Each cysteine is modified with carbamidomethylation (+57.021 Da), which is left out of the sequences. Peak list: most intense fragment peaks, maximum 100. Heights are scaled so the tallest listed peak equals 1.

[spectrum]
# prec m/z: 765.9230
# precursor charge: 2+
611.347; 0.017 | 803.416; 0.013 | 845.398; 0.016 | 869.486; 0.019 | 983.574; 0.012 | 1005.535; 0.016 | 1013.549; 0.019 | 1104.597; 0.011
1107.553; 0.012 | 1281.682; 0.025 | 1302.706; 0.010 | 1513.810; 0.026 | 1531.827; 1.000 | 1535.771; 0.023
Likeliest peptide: KIEFPLPDEKTK[hydroxyisobutyryl]
Est. probability: 0.25
Other contenders: KIEFPLPDEK[hydroxyisobutyryl]TK, 0.15
Localization is not certain.
Observed mass: 1529.831 Da
Peak assignments under the best match:
803.416,y(6)+
1013.549,y(8)+
1281.682,b(11)-NH3+

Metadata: Derived from Mus musculus. Kidney tissue ground in liquid nitrogen and lysed in 8 M urea with deacetylase inhibitors (NAM, TSA). Proteins reduced with DTT, alkylated with iodoacetamide and digested with trypsin. Lactyl-lysine peptides enriched, analysed by LC-MS/MS on a timsTOF Pro. The sample: material: kidney. Proteolysis: trypsin. The mass spectrometer used for acquisition was timsTOF Pro. Note that fragments of known charge are reported as if singly charged.